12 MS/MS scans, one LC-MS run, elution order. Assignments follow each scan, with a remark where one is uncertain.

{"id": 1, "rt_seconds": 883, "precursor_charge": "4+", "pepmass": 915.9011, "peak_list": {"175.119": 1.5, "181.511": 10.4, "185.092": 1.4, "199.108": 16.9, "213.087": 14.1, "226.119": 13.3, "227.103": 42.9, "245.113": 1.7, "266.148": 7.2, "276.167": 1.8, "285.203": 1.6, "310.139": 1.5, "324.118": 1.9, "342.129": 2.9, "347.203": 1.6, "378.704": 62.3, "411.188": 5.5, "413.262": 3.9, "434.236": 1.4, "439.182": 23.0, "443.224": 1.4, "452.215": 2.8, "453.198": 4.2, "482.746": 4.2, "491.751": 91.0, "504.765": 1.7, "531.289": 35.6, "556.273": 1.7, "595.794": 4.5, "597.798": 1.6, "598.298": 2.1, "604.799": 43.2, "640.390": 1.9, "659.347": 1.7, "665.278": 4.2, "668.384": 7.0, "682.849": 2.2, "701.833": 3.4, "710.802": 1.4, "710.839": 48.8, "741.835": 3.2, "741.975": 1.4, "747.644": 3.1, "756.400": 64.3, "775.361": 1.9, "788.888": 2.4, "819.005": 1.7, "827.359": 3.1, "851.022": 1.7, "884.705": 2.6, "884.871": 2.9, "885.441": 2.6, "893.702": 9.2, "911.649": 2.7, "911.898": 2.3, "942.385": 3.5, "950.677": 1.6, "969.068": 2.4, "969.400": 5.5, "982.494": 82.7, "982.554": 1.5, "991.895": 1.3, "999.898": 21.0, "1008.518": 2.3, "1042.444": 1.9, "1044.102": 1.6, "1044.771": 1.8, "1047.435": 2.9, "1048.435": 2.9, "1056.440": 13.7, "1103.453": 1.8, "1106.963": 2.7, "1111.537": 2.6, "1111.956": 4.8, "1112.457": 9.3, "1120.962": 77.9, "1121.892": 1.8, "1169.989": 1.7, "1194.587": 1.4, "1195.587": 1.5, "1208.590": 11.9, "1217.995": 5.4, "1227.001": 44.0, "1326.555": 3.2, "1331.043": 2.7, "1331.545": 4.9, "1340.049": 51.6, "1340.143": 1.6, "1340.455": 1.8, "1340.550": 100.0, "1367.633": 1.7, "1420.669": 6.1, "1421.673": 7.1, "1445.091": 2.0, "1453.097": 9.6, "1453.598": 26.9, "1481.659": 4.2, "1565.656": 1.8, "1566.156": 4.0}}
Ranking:
1) RKGAPSAPNEGEGDDGDDDDLEPDPEPEPQPSATR (99%)
Calculated monoisotopic mass: 3659.5732 Da | Precursor mass error: +0.6 ppm | Backbone bonds with an ion: 23 of 34 | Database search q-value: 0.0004 | Protein: Uncharacterized protein (CHLRE_15g636600v5, A0A2K3CWI5)
Marked peaks:
1340.550,b26^2 M+1
491.751,y9^2
982.494,y9
1120.962,b22^2
756.400,y7
378.704,y7^2
1340.049,b26^2
710.839,y13^2
1227.001,b24^2
604.799,y11^2
227.103,internal-EP
531.289,y5
1453.598,b28^2 M+1
439.182,internal-EPDP
999.898,b20^2
199.108,internal-EP-CO
213.087,internal-PD
1056.440,b21^2
226.119,internal-PQ
1208.590,y11
1453.097,b28^2
1112.457,b22-NH3^2
893.702,b26^3
266.148,y5^2
1421.673,y13 M+1
668.384,b7
1420.669,y13
969.400,b28^3 M+1
1217.995,b24-H2O^2
1331.545,b26-NH3^2
1111.956,b22-H2O^2
595.794,y11-H2O^2
453.198,internal-PEPE
665.278,internal-PDPEPE
482.746,y9-H2O^2
1481.659,b15
1566.156,b30^2 M+1
413.262,b4
942.385,b19^2
701.833,y13-H2O^2
747.644,b22^3
827.359,b17^2
884.871,b18^2
1047.435,b21-H2O^2
342.129,internal-EPD
452.215,internal-PEPQ
911.649,parent-NH3^4
1331.043,b26-H2O^2
885.441,y8
1111.537,y10
969.068,b28^3
911.898,parent-NH3^4 M+1
1008.518,b10
598.298,b12^2 M+1
775.361,y14^2
324.118,internal-EPD-H2O
640.390,a7
276.167,y2
1565.656,b30^2
556.273,y10^2
659.347,y6
504.765,b10^2
597.798,b12^2
285.203,b2
1044.102,b30^3
347.203,y3
1195.587,b12 M+1
175.119,y1
310.139,internal-PDP
1194.587,b12
434.236,y4
443.224,y8^2
185.092,internal-PS

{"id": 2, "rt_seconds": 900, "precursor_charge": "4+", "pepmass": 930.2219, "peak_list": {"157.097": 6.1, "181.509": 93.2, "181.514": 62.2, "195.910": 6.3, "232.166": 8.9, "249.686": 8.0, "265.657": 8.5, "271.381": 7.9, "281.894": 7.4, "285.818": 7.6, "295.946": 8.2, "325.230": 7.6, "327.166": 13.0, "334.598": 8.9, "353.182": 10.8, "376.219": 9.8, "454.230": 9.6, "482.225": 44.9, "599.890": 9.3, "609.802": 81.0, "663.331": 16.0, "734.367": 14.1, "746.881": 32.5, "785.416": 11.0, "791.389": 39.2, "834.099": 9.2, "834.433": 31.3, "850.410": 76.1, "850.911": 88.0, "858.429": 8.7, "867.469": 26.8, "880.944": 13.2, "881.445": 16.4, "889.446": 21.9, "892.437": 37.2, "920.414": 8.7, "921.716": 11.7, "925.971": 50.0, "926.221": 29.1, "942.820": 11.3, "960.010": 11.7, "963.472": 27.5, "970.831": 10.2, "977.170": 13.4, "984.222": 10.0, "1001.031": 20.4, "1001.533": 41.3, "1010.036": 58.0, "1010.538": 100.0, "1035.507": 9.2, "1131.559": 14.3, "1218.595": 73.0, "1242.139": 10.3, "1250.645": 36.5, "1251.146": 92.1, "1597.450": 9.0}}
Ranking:
1) LKPPAPERPPQEPPAQPSTPPSAEPSAATGADTASAAK (60%)
Marked peaks:
1010.538,b19^2 M+1
1251.146,b24^2 M+1
850.911,y19^2 M+1
609.802,y14^2
850.410,y19^2
1218.595,y14
1010.036,b19^2
925.971,parent-NH3^4
482.225,internal-PPSAE
1001.533,b19-H2O^2 M+1
791.389,y9
892.437,y10
1250.645,b24^2
926.221,parent-NH3^4 M+1
963.472,y11
867.469,b16^2
1001.031,b19-H2O^2
663.331,y7
734.367,y8
327.166,internal-PSAA
942.820,b28^3
353.182,internal-PPSA
1242.139,b24-NH3^2
376.219,y4
834.099,b24^3

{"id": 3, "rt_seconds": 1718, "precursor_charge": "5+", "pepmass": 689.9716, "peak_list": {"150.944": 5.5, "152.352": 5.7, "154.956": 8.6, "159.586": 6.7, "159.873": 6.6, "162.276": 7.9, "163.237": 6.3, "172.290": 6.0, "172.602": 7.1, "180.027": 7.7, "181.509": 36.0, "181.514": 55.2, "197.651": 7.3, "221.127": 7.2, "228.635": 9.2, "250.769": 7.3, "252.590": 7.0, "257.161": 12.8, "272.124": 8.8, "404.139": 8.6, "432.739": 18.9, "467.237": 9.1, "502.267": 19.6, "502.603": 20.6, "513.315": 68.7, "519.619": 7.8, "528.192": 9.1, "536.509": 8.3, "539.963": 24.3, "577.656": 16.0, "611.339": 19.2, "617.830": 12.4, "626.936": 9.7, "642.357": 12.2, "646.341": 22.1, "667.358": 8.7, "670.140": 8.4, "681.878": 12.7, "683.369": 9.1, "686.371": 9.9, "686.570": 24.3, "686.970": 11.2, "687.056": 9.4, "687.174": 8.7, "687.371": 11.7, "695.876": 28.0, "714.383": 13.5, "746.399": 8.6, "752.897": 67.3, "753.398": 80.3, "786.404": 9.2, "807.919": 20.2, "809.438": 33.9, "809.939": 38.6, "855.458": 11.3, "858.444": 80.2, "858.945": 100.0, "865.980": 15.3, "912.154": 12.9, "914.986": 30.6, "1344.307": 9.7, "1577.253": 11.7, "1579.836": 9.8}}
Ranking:
1) LRGVEAHTPATTGVNLLTSTIKLDDEAEPQLR (90%)
Calculated monoisotopic mass: 3444.8213 Da | Precursor mass error: +0.1 ppm | Backbone bonds with an ion: 11 of 31 | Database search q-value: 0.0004 | Protein: Uncharacterized protein (CHLRE_03g154150v5, A0A2K3DVW4)
Marked peaks:
858.945,y15^2 M+1
753.398,b15^2 M+1
858.444,y15^2
513.315,y4
752.897,b15^2
809.939,b16^2 M+1
809.438,b16^2
914.986,y16^2
695.876,b14^2
539.963,b16^3
686.570,parent-NH3^5
646.341,b13^2
502.603,b15^3 M+1
807.919,y14^2
502.267,b15^3
611.339,b18^3
432.739,b8^2
577.656,b17^3
865.980,b17^2
257.161,y4^2
617.830,b12^2
642.357,y5
686.371,parent-H2O^5
667.358,y31^5
746.399,b7-NH3

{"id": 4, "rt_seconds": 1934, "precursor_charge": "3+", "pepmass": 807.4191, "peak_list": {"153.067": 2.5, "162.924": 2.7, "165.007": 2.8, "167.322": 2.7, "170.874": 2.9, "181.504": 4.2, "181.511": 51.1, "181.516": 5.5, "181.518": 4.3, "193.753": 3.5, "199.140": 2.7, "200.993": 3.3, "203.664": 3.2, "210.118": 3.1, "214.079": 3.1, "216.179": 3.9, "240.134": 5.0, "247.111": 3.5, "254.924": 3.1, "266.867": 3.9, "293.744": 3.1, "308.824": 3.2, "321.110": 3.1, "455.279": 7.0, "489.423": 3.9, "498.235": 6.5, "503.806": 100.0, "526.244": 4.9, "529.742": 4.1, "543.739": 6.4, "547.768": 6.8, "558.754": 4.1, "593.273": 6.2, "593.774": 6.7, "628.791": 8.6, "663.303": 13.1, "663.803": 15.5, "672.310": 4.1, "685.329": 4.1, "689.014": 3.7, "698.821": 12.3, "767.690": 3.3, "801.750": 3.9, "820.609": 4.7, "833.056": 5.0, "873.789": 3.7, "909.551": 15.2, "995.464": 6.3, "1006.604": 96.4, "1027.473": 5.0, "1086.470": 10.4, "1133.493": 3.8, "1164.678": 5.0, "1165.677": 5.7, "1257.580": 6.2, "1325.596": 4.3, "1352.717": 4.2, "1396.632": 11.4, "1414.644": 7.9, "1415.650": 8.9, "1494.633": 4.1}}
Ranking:
1) MASHVELSAC[Carbamidomethyl]VASAPPGPVSALLR (90%)
Calculated monoisotopic mass: 2419.2352 Da | Precursor mass error: +0.1 ppm | Backbone bonds with an ion: 7 of 23 | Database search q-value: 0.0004
Marked peaks:
503.806,y10^2
1006.604,y10
663.803,b13-H2O^2 M+1
909.551,y9
663.303,b13-H2O^2
698.821,b14-H2O^2
1396.632,b14-H2O
1086.470,b10
1415.650,b14 M+1
628.791,b12^2
1414.644,b14
455.279,y9^2
593.774,b11^2 M+1
543.739,b10^2
593.273,b11^2
1165.677,y12 M+1
1164.678,y12
526.244,b5
1325.596,b13-H2O
672.310,b13^2
801.750,parent-NH3^3

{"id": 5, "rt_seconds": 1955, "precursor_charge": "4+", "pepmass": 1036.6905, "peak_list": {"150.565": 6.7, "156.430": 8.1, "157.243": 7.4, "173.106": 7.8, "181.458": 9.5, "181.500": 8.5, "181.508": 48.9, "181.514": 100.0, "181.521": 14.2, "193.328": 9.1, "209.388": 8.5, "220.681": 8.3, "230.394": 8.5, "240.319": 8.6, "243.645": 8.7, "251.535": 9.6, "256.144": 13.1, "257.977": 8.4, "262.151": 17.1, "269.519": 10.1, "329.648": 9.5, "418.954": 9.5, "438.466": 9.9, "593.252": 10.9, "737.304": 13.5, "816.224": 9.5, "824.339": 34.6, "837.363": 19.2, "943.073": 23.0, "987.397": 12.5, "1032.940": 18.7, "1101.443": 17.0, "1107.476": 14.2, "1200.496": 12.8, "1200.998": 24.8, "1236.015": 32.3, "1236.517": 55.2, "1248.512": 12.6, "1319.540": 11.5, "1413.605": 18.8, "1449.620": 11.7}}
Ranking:
1) RPVLHPPDEYGDAYDEDEDADAPWAAFNYSGSESDSR (90%)
Calculated monoisotopic mass: 4142.7315 Da | Precursor mass error: +0.3 ppm | Backbone bonds with an ion: 10 of 36 | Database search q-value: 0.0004 | Protein: Cyclic nucleotide-binding domain-containing protein (CHLRE_01g069837v5, A0A2K3E8I9)
Marked peaks:
1236.517,b22^2 M+1
824.339,y8
1236.015,b22^2
1200.998,b21^2 M+1
837.363,y15^2
262.151,y2
1101.443,y10
737.304,y7
1200.496,b21^2
1248.512,y11
987.397,y9
1319.540,y12
593.252,y5

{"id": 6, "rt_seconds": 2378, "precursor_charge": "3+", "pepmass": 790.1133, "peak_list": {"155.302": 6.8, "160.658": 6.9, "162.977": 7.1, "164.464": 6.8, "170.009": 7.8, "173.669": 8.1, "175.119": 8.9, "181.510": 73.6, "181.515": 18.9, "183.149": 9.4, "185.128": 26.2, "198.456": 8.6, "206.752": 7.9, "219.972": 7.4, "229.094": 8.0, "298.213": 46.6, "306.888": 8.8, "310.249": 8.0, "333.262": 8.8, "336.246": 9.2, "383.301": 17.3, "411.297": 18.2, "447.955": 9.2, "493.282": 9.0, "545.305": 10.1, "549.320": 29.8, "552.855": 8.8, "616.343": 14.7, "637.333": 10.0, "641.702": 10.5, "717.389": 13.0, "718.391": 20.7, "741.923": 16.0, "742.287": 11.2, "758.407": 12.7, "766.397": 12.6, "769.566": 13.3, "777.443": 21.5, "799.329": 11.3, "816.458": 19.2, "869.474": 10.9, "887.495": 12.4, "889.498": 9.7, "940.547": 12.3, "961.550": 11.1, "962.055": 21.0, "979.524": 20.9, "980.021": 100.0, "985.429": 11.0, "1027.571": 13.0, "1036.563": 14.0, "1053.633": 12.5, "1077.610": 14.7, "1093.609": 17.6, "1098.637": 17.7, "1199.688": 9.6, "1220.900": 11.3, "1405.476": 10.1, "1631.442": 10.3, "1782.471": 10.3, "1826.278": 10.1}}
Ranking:
1) LALLPEEHPAVTPLAVTAAAVER (90%)
Calculated monoisotopic mass: 2367.3162 Da | Precursor mass error: +0.8 ppm | Backbone bonds with an ion: 10 of 22 | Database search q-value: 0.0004 | Protein: Dynein heavy chain (CHLRE_01g021950v5, A0A2K3E6A9)
Marked peaks:
298.213,b3
549.320,y11^2
185.128,b2
979.524,y19^2
816.458,y8
411.297,b4
383.301,a4
616.343,y6
717.389,y7
887.495,y9
545.305,y5
175.119,y1

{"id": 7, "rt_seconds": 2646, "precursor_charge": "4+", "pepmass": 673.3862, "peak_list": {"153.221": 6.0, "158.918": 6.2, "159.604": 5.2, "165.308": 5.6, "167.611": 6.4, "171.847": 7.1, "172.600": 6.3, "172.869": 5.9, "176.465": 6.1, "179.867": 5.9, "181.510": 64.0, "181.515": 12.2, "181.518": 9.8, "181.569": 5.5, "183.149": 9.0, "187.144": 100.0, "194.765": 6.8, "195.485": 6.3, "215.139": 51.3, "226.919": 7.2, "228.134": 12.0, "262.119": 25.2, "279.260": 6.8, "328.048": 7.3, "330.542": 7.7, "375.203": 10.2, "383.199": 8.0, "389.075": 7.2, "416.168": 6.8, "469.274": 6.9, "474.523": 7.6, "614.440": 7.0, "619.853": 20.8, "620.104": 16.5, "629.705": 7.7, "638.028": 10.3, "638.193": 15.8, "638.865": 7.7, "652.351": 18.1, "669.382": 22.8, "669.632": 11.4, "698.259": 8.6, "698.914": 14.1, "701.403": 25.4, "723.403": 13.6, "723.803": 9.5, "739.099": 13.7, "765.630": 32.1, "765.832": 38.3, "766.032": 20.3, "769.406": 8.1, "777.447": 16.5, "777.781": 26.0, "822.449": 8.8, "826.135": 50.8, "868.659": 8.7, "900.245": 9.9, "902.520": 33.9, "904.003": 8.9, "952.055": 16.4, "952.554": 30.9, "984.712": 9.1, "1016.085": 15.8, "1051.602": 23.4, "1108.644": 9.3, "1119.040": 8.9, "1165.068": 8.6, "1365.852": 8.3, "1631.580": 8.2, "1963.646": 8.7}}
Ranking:
1) TLFNLAQVSALHPALKEAGVQELLK (90%)
Calculated monoisotopic mass: 2689.5167 Da | Precursor mass error: -0.4 ppm | Backbone bonds with an ion: 7 of 24 | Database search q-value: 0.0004 | Protein: TIR domain-containing protein (CHLRE_10g454000v5, A0A2K3DBD5)
Marked peaks:
187.144,y3^2
215.139,b2
826.135,y23^3
902.520,y17^2
952.554,y18^2 M+1
701.403,y20^3
1051.602,y20^2
619.853,y23^4
620.104,y23^4 M+1
952.055,y18^2
1016.085,y19^2
739.099,y21^3
723.403,b14-H2O^2
228.134,internal-AGV
375.203,internal-LFN

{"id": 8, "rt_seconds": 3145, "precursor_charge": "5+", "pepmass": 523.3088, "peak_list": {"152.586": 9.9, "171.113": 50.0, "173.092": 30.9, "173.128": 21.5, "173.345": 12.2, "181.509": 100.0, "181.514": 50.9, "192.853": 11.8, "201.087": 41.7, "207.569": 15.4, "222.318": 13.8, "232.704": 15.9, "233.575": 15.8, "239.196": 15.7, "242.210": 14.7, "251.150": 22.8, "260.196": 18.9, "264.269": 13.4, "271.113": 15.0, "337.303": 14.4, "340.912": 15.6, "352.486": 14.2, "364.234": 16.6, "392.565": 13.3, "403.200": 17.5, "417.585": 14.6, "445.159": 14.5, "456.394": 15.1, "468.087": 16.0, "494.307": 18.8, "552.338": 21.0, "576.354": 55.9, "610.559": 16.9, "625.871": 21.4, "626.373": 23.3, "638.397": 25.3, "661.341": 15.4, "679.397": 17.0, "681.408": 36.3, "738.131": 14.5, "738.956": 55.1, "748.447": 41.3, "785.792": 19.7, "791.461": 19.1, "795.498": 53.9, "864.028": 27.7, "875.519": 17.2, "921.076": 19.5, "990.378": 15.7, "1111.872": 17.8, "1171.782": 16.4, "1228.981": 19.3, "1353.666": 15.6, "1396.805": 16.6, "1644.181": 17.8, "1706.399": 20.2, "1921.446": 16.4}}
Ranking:
1) VAAESLMAIHILLFATRPLAPHIK (90%)
Calculated monoisotopic mass: 2611.5036 Da | Precursor mass error: +1.5 ppm | Backbone bonds with an ion: 9 of 23 | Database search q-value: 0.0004 | Protein: Inositol polyphosphate-related phosphatase domain-containing protein (CHLRE_11g467546v5, A0A2K3D791)
Marked peaks:
576.354,y15^3
738.956,y13^2
795.498,y14^2
171.113,b2
681.408,y18^3
864.028,y15^2
626.373,y11^2 M+1
625.871,y11^2
552.338,y10^2
260.196,y2
494.307,y4
403.200,internal-SLMA
364.234,internal-IHI
417.585,y11^3

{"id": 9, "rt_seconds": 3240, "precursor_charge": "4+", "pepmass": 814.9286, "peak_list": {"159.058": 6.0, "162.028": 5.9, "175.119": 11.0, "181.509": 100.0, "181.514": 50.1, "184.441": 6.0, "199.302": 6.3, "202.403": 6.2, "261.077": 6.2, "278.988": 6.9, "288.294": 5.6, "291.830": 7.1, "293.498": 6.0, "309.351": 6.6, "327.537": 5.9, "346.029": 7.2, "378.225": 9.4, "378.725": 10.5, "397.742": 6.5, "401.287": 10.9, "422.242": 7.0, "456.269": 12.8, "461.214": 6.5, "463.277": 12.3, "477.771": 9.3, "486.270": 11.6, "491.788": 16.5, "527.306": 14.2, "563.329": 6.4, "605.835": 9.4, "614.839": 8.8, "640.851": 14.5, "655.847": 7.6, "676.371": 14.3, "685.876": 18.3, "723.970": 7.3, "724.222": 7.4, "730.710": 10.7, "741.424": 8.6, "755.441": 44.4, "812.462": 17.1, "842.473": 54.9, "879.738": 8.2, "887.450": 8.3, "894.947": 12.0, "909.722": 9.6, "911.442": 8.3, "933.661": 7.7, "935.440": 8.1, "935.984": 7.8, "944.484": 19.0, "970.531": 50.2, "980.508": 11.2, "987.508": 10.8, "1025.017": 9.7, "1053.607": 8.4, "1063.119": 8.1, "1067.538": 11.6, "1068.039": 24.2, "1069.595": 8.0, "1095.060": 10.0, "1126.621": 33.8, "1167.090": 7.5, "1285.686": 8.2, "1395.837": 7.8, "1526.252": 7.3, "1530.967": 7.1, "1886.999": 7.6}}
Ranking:
1) SKAVAAAAAALGAASSAVC[Carbamidomethyl]GSLSSAGVQSPEQLLR (90%)
Calculated monoisotopic mass: 3255.6881 Da | Precursor mass error: -0.9 ppm | Backbone bonds with an ion: 14 of 34 | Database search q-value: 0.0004 | Protein: Uncharacterized protein (CHLRE_16g654800v5, A0A2K3CT47)
Marked peaks:
842.473,y7
970.531,y8
755.441,y6
1126.621,y10
944.484,y18^2
812.462,b10
491.788,b12^2
640.851,b16-H2O^2
676.371,b17-H2O^2
527.306,b13^2
463.277,b11^2
894.947,y17^2
175.119,y1
401.287,y3
378.225,y6^2
741.424,b9
1053.607,b13
1069.595,y9

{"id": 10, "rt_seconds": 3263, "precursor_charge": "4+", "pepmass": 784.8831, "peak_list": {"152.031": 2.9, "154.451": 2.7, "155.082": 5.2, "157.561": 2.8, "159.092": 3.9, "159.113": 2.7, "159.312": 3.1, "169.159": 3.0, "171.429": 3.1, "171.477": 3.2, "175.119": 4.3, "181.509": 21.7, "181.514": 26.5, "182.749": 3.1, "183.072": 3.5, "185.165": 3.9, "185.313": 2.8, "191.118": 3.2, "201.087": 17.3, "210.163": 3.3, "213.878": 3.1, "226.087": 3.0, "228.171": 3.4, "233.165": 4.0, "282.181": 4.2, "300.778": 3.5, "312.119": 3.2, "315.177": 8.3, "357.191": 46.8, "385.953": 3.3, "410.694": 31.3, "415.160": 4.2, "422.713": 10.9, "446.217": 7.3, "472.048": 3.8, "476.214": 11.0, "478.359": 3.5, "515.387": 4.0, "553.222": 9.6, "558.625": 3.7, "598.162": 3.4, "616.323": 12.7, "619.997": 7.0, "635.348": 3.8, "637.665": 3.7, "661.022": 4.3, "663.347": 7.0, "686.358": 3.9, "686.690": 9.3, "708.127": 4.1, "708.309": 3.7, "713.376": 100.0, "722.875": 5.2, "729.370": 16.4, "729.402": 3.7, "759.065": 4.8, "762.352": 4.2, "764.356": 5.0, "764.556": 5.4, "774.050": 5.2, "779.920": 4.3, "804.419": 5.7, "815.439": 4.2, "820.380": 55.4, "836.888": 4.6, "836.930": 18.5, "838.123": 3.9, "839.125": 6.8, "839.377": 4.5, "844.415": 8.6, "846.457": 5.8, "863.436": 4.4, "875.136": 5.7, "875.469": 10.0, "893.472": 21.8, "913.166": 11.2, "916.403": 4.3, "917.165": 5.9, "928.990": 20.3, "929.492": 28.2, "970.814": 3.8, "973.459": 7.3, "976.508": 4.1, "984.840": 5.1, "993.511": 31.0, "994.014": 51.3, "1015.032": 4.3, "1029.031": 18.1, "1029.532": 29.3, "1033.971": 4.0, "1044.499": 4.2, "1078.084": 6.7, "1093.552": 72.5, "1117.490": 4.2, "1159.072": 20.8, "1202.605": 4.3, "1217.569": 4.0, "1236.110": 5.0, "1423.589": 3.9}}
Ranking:
1) VKDIAEADFGRLEIDLAEAEMPGLM[Oxidation]AC[Carbamidomethyl]R (90%)
Calculated monoisotopic mass: 3135.5039 Da | Precursor mass error: -0.2 ppm | Backbone bonds with an ion: 13 of 27 | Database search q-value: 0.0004 | Protein: Adenosylhomocysteinase (CHLRE_03g204250v5, A8IXE0)
Marked peaks:
1093.552,b20^2
820.380,y7
994.014,b18^2 M+1
410.694,y7^2
993.511,b18^2
1029.532,b19^2 M+1
929.492,b17^2 M+1
893.472,b16^2
1159.072,b21^2
928.990,b17^2
836.930,b15^2
1029.031,b19^2
729.370,b20^3
476.214,y8^2
553.222,y4
686.690,b19^3 M+1
722.875,b13^2
1236.110,b23^2
175.119,y1
1202.605,b11
686.358,b19^3
228.171,b2
210.163,b2-H2O

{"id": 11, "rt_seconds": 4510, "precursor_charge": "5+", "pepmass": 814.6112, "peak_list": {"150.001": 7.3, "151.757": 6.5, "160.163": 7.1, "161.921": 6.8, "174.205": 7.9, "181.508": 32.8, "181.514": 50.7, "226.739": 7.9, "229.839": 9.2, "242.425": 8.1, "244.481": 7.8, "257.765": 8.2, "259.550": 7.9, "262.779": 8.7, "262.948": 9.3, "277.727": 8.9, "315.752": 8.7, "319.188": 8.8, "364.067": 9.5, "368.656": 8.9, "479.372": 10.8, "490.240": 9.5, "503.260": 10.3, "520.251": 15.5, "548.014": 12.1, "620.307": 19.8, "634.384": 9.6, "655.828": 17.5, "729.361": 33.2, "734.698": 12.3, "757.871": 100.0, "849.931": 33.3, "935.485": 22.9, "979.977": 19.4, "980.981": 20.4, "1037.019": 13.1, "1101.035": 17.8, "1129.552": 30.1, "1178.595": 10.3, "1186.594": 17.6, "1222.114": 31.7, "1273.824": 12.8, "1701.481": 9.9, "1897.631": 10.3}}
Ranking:
1) ELAASLHEEWKTLETGYLEGLALGFASLAEQHAEAQR (90%)
Calculated monoisotopic mass: 4068.0229 Da | Precursor mass error: -0.8 ppm | Backbone bonds with an ion: 10 of 36 | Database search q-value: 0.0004 | Protein: Central pair complex 1 (CPC1, Q6J4H1)
Marked peaks:
757.871,y14^2
849.931,y16^2
729.361,y13^2
1129.552,b20^2
620.307,y11^2
979.977,b17^2
1101.035,b19^2
655.828,y12^2
520.251,y9^2
503.260,y4

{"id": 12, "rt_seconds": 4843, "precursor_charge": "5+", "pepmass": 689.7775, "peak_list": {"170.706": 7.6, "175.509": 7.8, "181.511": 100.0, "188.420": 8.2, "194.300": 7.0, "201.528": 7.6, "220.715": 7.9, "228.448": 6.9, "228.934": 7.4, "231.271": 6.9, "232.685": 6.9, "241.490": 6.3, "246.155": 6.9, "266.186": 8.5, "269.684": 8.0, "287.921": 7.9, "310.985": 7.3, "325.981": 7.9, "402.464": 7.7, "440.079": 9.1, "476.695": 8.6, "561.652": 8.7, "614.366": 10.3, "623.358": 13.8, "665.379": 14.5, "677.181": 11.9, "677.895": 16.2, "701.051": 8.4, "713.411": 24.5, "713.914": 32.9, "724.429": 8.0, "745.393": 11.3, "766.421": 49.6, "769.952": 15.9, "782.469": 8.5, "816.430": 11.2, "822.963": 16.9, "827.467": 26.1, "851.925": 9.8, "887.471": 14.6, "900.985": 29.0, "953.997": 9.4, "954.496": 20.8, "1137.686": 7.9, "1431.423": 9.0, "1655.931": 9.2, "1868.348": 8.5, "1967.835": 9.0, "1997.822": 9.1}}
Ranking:
1) GAKGWTPLHLAITQGLM[Oxidation]DIAQLLLAAGANKEAR (90%)
Calculated monoisotopic mass: 3443.8711 Da | Precursor mass error: -5.8 ppm | Backbone bonds with an ion: 11 of 32 | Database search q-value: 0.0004 | Protein: Uncharacterized protein (CHLRE_11g482001v5, A0A2K3D8S7)
Marked peaks:
766.421,b15^2
713.914,y14^2 M+1
900.985,y17^2
827.467,y16^2
713.411,y14^2
954.496,b18^2 M+1
822.963,b16^2
677.895,y13^2
769.952,y15^2
887.471,y9
623.358,b12^2
745.393,y7
816.430,y8
953.997,b18^2
246.155,y2

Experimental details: The sample was prepared from Chlamydomonas reinhardtii. Experimental condition: strain: CC-4422 (dhc1b-3, mt+); genotype: dhc1b-3 temperature-sensitive dynein-2 heavy chain mutant; material: cilia; treatment: 34 °C for 10 hours, in situ DSSO cross-linking; medium: Tris-acetate-phosphate (TAP); extract: DSSO cross-linked peptides, size exclusion chromatography fraction; fraction: SEC A4. Digestion enzyme: trypsin. Tandem mass spectra were obtained on Orbitrap Eclipse.